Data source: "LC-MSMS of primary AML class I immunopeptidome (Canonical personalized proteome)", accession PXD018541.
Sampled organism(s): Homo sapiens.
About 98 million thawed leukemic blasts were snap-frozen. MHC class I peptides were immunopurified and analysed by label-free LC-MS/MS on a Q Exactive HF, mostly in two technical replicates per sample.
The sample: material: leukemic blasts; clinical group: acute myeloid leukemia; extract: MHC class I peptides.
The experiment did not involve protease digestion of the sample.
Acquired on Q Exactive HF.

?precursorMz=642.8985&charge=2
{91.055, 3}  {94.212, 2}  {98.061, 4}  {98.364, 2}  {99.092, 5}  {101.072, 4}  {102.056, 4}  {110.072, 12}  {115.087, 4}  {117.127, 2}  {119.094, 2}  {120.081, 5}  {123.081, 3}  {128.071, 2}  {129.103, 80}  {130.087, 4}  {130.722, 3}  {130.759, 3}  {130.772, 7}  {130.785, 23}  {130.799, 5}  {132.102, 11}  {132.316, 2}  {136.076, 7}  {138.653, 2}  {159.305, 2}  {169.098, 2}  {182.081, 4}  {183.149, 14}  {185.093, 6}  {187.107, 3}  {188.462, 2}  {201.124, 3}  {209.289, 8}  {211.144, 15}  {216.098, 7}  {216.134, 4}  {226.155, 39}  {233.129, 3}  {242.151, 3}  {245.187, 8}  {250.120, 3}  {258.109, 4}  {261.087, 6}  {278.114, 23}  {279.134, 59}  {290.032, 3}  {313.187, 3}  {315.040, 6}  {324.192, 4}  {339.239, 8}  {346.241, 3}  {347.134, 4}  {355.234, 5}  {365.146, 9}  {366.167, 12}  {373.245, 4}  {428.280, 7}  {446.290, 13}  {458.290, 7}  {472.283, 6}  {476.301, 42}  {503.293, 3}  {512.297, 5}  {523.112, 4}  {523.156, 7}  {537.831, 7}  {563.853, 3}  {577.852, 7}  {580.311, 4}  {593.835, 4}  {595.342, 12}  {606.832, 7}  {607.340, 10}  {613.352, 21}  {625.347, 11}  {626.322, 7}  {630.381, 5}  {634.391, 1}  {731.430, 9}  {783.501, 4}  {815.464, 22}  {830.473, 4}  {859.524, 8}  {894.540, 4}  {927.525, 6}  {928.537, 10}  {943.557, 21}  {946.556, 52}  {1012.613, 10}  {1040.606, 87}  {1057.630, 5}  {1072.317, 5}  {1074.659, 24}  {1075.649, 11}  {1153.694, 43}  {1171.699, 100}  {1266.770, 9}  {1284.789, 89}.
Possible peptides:
#1 IPKSKTKEQIL | 99%
PTMs: none; Elemental formula: C58H105N15O17; Monoisotopic mass: 1283.7813 Da; Error: +0.9 ppm; Bonds covered: 10 of 10; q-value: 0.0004; Protein match: Heterogeneous nuclear ribonucleoprotein Q (SYNCRIP, O60506); Organism: Homo sapiens; Precursor neutral mass: 1283.782 Da; Stretches of unproven order: none
Fragment ions: 101.072: imm Q; 102.056: imm E; 132.102: y1; 183.149: a2; 211.144: b2; 245.187: y2; 313.187: internal PKS; 339.239: b3; 355.234: y3-18; 373.245: y3; 512.297: b9-17(2+); 537.831: y9(2+); 613.352: y5-17; 630.381: y5; 634.391: precursor-17(2+); 731.430: y6; 783.501: b7; 859.524: y7; 894.540: b8-18; 928.537: y8-18; 946.556: y8; 1012.613: a9; 1040.606: b9; 1057.630: y9-17; 1074.659: y9; 1153.694: b10; 1171.699: y10; 1284.789: precursor